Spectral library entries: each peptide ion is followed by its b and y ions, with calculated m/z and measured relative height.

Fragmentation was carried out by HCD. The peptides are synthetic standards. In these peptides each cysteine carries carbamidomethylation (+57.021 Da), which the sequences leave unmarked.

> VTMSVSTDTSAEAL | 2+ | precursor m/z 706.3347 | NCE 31
706.344 999 b(7)
203.139 408 y(2)
132.102 357 y(1)
201.123 166 b(2)
419.196 75 b(4)
518.264 59 b(5)
1080.488 49 b(11)
1080.505 49 y(11)
1009.451 47 b(10)
821.371 36 b(8)

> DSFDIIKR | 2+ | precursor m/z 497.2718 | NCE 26
644.409 999 y(5)
396.242 921 y(6)^2
439.758 749 y(7)^2
416.298 491 y(3)
529.382 491 y(4)
791.477 444 y(6)
465.162 319 b(4)
203.066 278 b(2)
175.119 239 y(1)
303.214 164 y(2)
578.246 112 b(5)
322.708 86 y(5)^2
350.135 76 b(3)
265.195 27 y(4)^2
691.330 26 b(6)
878.509 10 y(7)

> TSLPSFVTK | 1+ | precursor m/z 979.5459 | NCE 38
248.160 999 y(2)
678.382 993 y(6)
347.229 605 y(3)
147.113 489 y(1)
189.087 422 b(2)
494.297 407 y(4)
302.171 166 b(3)

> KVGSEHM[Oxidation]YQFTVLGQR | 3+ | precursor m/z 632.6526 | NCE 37
820.468 999 y(7)
673.399 933 y(6)
473.283 832 y(4)
572.352 579 y(5)
360.199 562 y(3)
1111.589 497 y(9)
948.526 400 y(8)
175.119 361 y(1)
319.666 312 b(6)^2
638.326 293 b(6)
393.184 256 b(7)^2
884.428 163 y(15)^2
474.716 132 b(8)^2
538.745 120 b(9)^2
501.267 112 b(5)
228.171 81 b(2)
834.894 69 y(14)^2
303.178 58 y(2)
698.346 41 y(11)^2
1258.625 40 y(10)
612.279 24 b(10)^2
662.803 23 b(11)^2
712.337 14 b(12)^2

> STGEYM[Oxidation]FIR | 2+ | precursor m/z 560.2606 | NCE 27
931.434 999 y(7)
189.087 577 b(2)
745.370 534 y(5)
582.307 242 y(4)
435.271 218 y(3)
516.745 213 y(8)^2
175.119 211 y(1)
373.189 172 y(5)^2
874.413 148 y(6)
466.221 119 y(7)^2
375.151 100 b(4)
288.203 91 y(2)
246.108 46 b(3)
538.214 17 b(5)
437.710 16 y(6)^2
1032.482 16 y(8)
685.250 8 b(6)
832.318 8 b(7)
945.402 7 b(8)
291.657 7 y(4)^2